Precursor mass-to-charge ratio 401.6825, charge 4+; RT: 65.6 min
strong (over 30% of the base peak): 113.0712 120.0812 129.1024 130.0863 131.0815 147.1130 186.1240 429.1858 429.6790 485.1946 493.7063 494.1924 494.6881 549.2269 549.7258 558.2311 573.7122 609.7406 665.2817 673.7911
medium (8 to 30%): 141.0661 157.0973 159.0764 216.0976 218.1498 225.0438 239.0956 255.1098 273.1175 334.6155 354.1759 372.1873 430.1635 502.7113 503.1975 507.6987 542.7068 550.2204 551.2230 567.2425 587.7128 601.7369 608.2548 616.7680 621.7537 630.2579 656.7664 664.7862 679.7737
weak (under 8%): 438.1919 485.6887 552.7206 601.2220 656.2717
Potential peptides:
1) VGTNVEEAFQC[Carbamidomethyl]IAK and a calcium ion in place of two protons (+37.947 Da), position not fixed by the fragments (90%)
Species: Arabidopsis thaliana
Fragment assignments:
- 129.1024: a2
- 558.2311: y9-H2O²⁺
- 493.7063: y8-H2O²⁺
- 120.0812: Imm-F
- 665.2817: y11-NH3²⁺
- 673.7911: y11²⁺
- 130.0863: y1-NH3
- 131.0815: int GT-CO
- 147.1130: y1
- 218.1498: y2
- 354.1759: b4-H2O
- 255.1098: int GTN-H2O
- 159.0764: int GT
- 372.1873: b4
- 216.0976: int TN
- 664.7862: y11-H2O²⁺
- 157.0973: b2
- 141.0661: int GT-H2O
- 616.7680: y10²⁺
- 502.7113: y8²⁺
- 273.1175: int GTN
- 608.2548: y10-NH3²⁺

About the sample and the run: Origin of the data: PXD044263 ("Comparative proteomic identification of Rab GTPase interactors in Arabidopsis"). Source species: Arabidopsis thaliana. Protease for the digest: trypsin. The data come from Q Exactive.